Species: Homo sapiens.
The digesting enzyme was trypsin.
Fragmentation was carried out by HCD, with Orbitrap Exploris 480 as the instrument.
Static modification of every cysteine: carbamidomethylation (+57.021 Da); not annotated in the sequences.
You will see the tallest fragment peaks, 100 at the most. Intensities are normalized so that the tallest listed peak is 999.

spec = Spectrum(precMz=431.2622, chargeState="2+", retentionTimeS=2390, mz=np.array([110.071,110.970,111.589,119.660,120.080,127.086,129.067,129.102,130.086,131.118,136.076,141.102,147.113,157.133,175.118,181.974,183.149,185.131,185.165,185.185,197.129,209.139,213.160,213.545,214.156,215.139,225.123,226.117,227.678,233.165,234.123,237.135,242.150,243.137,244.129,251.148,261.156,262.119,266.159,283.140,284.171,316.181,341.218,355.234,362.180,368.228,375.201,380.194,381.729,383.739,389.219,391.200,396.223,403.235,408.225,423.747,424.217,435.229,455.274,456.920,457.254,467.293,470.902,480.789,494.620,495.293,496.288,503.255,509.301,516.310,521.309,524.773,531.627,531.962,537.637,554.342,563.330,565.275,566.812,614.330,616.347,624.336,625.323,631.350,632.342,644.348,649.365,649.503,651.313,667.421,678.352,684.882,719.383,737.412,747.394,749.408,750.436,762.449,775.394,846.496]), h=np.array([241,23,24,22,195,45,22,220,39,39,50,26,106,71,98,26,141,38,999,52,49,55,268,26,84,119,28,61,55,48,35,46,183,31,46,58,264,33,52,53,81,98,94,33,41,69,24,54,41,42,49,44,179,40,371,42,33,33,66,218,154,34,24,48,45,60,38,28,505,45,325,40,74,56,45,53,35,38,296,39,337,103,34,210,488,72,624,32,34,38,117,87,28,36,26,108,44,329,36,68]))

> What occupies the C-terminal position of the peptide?
It is lysine (K).

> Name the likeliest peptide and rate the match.
VLQIFNK (confident)

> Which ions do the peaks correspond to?
y1 +K = 147.113 | y2 +N = 261.156 | y3 +F = 408.225 | y4 +I = 521.309 | y5 +Q = 649.365 | y6 +L = 762.449 | y6^2+ = 381.729 | b2 +VL = 213.160 | b3 +Q = 341.218 | y1-H2O = 129.102 | y1-NH3 = 130.086 | y2-NH3 = 244.129 | y3-NH3 = 391.200 | y5-NH3 = 632.342 | a2 = 185.165 | int. LQ-CO = 214.156 | int. FN-CO = 234.123 | int. LQ = 242.150 | int. FN = 262.119 | int. LQI = 355.234 | int. IFN = 375.201 | int. QIF = 389.219 | immonium F = 120.080

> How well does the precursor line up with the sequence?
The error is -2.5 ppm, given a calculated m/z of 431.2633.

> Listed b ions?
b2 and b3.

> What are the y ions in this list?
y1, y2, y3, y4, y5 and y6.

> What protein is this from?
MAP kinase-activated protein kinase 2 (MAPKAPK2, P49137), residues 78 to 84.